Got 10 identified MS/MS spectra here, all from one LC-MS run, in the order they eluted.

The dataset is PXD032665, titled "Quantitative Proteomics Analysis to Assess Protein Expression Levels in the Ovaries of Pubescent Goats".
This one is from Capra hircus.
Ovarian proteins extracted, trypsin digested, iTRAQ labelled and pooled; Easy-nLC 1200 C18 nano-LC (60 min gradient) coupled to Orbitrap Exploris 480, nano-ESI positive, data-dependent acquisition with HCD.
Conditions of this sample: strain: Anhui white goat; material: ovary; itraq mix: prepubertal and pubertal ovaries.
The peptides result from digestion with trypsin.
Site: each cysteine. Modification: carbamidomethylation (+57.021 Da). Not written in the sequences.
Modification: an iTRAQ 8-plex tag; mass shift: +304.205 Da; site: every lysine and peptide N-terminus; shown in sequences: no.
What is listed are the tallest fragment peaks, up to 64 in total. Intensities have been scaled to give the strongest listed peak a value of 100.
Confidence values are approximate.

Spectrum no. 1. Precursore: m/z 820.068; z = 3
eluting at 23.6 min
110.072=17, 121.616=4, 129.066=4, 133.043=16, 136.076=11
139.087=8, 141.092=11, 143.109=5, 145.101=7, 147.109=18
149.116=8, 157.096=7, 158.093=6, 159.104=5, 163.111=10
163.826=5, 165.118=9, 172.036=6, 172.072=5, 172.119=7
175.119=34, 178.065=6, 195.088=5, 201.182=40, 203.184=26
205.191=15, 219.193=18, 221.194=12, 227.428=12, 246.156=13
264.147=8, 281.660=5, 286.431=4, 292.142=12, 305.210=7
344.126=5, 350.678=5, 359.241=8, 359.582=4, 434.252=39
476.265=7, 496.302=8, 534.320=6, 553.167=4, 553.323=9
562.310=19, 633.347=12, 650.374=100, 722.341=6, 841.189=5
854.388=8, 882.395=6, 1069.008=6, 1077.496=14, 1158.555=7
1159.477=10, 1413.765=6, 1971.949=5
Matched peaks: imm. H = 110.07, imm. C(cam) = 133.04, imm. Y = 136.08, y1-NH3 = 158.09, y1 = 175.12, internal GH = 195.09, y2 = 246.16, internal PGH = 292.14, cleaved tag = 305.21, y3 = 359.24, b1 = 434.25, internal PGHLA = 476.27, y4 = 496.30, a2 = 534.32, y5 = 553.32, b2 = 562.31, y6-NH3 = 633.35, y6 = 650.37, b3 = 722.34, b6 = 1159.48, y10 = 1413.77
Hits:
#1 EQCCYNCGKPGHLAR (99%)

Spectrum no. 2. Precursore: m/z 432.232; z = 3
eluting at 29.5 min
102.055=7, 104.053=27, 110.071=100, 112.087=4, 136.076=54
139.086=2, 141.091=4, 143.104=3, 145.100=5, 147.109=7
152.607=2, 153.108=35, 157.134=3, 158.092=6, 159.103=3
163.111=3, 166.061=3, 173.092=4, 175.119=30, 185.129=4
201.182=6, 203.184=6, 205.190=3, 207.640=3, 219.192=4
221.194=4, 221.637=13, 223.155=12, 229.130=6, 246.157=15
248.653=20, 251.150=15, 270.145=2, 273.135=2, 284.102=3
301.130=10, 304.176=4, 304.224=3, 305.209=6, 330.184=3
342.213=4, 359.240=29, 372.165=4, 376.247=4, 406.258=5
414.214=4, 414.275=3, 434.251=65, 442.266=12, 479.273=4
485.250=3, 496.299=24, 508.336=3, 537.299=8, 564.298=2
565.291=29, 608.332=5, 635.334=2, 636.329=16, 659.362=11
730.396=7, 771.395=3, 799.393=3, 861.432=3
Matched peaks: imm. E = 102.06, imm. M = 104.05, imm. H = 110.07, imm. R-NH3 = 112.09, imm. Y = 136.08, internal LA-CO = 157.13, y1-NH3 = 158.09, y1 = 175.12, internal LA = 185.13, internal HL-CO = 223.16, y2-NH3 = 229.13, y2 = 246.16, y4^2 = 248.65, internal HL = 251.15, internal YH-CO = 273.14, internal YH = 301.13, y5^2 = 330.18, y3-NH3 = 342.21, y3 = 359.24, internal AYH = 372.17, a1 = 406.26, internal YHL = 414.21, b1 = 434.25, y4-NH3 = 479.27, internal AYHL = 485.25, y4 = 496.30, a2 = 537.30, b2 = 565.29, a3 = 608.33, b3 = 636.33, y5 = 659.36, y6 = 730.40, a4 = 771.40, b4 = 799.39, y7 = 861.43
Hits:
#1 EMAYHLAR (99%)

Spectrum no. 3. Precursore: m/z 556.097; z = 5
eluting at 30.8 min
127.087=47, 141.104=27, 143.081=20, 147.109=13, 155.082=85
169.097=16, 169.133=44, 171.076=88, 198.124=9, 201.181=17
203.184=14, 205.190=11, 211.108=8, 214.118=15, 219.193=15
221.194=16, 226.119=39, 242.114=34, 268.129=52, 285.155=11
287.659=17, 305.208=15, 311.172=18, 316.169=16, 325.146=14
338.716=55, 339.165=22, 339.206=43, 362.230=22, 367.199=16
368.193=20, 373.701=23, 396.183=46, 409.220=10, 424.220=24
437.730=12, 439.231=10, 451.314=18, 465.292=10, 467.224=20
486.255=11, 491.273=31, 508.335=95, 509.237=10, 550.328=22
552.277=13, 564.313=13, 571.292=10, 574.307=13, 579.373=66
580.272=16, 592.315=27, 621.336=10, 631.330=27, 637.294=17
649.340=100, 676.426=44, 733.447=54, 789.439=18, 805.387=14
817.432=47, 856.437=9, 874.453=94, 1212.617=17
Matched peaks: cleaved tag = 305.21, b1 = 362.23, y1 = 451.31, b2 = 491.27, b9^2 = 564.31, b3-H2O = 574.31, b3 = 592.32, b4-H2O = 631.33, b4 = 649.34, a6 = 789.44, b6 = 817.43, b7-H2O = 856.44, b7 = 874.45
Hits:
#1 GETGPAGRPGEVGPPGPPGPAGEK (85%)
#2 none of these (15%)

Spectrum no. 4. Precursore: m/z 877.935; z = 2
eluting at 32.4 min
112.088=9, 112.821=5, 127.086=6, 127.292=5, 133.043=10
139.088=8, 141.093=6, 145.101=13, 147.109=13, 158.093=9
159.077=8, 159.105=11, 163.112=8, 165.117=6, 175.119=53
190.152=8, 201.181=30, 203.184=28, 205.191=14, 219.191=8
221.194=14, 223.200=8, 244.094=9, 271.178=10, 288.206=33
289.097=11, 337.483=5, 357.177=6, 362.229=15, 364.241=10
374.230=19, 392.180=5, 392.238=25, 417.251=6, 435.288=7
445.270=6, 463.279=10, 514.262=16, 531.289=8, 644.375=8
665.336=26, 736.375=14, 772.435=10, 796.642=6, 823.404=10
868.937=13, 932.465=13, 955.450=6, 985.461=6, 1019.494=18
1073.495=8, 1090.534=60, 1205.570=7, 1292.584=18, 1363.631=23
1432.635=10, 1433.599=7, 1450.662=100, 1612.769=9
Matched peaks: imm. R-NH3 = 112.09, imm. C(cam) = 133.04, y1-NH3 = 158.09, internal AS = 159.08, y1 = 175.12, internal NE = 244.09, y2-NH3 = 271.18, y2 = 288.21, internal CQ = 289.10, internal LNE = 357.18, b1 = 392.24, y3 = 417.25, a2 = 435.29, b2-H2O = 445.27, b2 = 463.28, y4-NH3 = 514.26, y4 = 531.29, y5 = 644.38, b4 = 665.34, b5 = 736.38, y6 = 772.44, b6 = 823.40, parent-H2O^2 = 868.94, y7 = 932.47, y8 = 1019.49, y9-NH3 = 1073.50, y9 = 1090.53, y10 = 1205.57, y11 = 1292.58, y12 = 1363.63, b11-NH3 = 1450.66
Hits:
#1 SASDASCQLNELR (99%)

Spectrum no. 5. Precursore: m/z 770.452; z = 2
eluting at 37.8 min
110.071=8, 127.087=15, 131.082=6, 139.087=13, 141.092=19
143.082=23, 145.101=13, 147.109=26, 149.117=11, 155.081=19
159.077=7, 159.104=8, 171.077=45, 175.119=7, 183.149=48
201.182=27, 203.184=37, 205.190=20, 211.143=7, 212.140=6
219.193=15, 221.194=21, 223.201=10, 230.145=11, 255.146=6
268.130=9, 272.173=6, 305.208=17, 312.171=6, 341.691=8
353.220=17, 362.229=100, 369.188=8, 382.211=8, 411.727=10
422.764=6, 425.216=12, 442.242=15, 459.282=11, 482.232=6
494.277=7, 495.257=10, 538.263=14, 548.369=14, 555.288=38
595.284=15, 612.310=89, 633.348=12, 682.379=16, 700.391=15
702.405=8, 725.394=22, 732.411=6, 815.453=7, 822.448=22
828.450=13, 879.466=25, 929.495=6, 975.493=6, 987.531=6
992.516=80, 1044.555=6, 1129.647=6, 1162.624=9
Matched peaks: b1 = 362.23, y2 = 548.37, b4 = 633.35, b5 = 732.41, b6-CH4SO = 815.45, b6 = 879.47, b7 = 992.52
Hits:
#1 GGVDVM[Oxidation]LPK (90%)

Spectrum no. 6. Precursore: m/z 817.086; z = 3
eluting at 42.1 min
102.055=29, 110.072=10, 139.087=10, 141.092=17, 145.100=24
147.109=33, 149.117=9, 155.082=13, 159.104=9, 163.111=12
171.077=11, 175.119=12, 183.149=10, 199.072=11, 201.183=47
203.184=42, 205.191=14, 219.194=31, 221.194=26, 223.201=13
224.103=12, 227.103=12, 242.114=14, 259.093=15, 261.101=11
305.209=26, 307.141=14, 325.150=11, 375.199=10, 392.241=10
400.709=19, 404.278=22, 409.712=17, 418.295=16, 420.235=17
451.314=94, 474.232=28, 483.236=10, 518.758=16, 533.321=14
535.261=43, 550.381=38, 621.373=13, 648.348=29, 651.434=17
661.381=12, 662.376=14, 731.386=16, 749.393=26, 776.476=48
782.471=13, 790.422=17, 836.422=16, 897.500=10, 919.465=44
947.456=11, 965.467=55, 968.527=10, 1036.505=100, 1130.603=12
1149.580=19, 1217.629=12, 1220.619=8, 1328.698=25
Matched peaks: imm. E = 102.06, cleaved tag = 305.21, a1 = 392.24, b1 = 420.24, y1 = 451.31, b2 = 535.26, y2 = 550.38, b3 = 648.35, y3 = 651.43, b4-H2O = 731.39, b4 = 749.39, y4 = 782.47, b5 = 836.42, y5 = 897.50, b6-H2O = 947.46, b6 = 965.47, y6 = 968.53, b7 = 1036.51, b8 = 1149.58, b9 = 1220.62
Hits:
#1 DDITSEAIASSSADMTVK (99%)

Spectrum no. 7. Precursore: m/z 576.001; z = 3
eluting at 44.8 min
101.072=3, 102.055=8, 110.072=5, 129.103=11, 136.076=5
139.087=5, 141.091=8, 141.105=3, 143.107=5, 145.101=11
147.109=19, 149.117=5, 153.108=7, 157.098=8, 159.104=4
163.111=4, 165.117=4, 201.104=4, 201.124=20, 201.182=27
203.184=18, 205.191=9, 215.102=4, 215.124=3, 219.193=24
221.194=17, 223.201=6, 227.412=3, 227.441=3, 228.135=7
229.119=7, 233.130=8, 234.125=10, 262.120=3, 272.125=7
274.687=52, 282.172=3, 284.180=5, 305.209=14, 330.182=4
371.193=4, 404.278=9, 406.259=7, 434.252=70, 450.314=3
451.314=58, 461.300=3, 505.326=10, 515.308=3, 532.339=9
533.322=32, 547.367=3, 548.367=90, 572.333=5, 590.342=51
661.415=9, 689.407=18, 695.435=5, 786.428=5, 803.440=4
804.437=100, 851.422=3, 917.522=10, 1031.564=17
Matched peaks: imm. E = 102.06, internal VG-CO = 129.10, internal VG = 157.10, internal DI-CO = 201.12, internal VD = 215.10, internal IN = 228.14, internal DI = 229.12, y2^2 = 274.69, cleaved tag = 305.21, internal VGVD = 371.19, a1 = 406.26, b1 = 434.25, y1 = 451.31, a2 = 505.33, b2-H2O = 515.31, b2 = 533.32, y2 = 548.37, b3-H2O = 572.33, b3 = 590.34, a4 = 661.42, b4 = 689.41, y3 = 695.44, b5-H2O = 786.43, b5 = 804.44, b6 = 917.52, b7 = 1031.56
Hits:
#1 EVGVDINFPK (99%)

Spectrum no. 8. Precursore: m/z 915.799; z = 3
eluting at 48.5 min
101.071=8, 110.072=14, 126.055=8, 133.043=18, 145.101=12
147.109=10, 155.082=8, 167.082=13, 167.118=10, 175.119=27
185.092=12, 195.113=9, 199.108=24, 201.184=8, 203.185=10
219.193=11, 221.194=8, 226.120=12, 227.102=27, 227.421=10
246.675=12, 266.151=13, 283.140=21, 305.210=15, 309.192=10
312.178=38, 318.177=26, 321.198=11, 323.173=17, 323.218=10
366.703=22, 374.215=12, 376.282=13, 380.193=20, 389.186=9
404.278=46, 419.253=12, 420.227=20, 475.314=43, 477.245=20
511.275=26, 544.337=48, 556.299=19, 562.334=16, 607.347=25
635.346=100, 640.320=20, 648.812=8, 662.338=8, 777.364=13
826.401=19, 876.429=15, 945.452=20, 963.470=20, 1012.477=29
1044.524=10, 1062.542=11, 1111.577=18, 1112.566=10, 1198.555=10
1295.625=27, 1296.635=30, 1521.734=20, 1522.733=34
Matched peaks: imm. Q = 101.07, imm. H = 110.07, imm. C(cam) = 133.04, y1 = 175.12, internal PQG = 283.14, cleaved tag = 305.21, internal PPQ = 323.17, y4 = 374.22, a1 = 376.28, internal PPQG = 380.19, b1 = 404.28, b2 = 475.31, internal PPPQG = 477.25, y5 = 511.28, a3 = 607.35, b3 = 635.35, y6 = 640.32, y7 = 826.40, y8 = 1012.48, b8 = 1111.58, y10 = 1198.56, y11 = 1295.63, y11 isotope = 1296.64, y13 = 1521.73, y13 isotope = 1522.73
Hits:
#1 VACPPPQGLPEPSVWWEHAGAR (99%)

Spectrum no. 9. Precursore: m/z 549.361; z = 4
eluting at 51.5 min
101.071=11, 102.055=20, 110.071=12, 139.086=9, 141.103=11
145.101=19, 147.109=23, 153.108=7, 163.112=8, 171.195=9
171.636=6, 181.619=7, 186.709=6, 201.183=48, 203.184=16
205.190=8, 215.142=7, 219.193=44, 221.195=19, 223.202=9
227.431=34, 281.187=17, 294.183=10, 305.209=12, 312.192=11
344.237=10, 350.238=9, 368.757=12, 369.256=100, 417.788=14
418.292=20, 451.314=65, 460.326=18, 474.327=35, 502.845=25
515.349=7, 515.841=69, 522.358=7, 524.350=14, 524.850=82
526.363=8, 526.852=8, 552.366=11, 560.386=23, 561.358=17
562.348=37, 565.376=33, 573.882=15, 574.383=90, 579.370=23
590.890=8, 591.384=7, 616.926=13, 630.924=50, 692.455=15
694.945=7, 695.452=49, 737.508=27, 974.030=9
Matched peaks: imm. Q = 101.07, imm. E = 102.06, cleaved tag = 305.21, internal PIT = 312.19, b1^2 = 369.26, b2^2 = 417.79, y1 = 451.31, b3^2 = 474.33, b4-H2O^2 = 515.84, b4^2 = 524.85, y2-NH3 = 562.35, b5-H2O^2 = 565.38, b5^2 = 574.38, y2 = 579.37, b6^2 = 630.92, y3 = 692.46, b7^2 = 695.45, b1 = 737.51
Hits:
#1 KPITVLEILQK (99%)

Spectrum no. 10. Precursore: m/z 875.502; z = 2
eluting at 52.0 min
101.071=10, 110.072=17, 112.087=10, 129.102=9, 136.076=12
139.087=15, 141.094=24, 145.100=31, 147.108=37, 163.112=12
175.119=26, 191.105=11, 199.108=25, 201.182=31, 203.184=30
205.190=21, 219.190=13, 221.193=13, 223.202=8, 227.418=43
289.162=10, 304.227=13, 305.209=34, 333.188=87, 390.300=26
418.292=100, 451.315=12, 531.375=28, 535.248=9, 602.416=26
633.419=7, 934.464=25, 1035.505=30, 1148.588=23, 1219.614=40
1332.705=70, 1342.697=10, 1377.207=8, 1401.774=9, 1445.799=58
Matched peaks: imm. Q = 101.07, imm. R-NH3 = 112.09, y1 = 175.12, y3 = 333.19, a1 = 390.30, b1 = 418.29, b2 = 531.38, y5 = 535.25, b3 = 602.42, y9 = 934.46, y10 = 1035.51, y11 = 1148.59, y12 = 1219.61, y13 = 1332.71
Hits:
#1 ILALTSAQISDTGR (99%)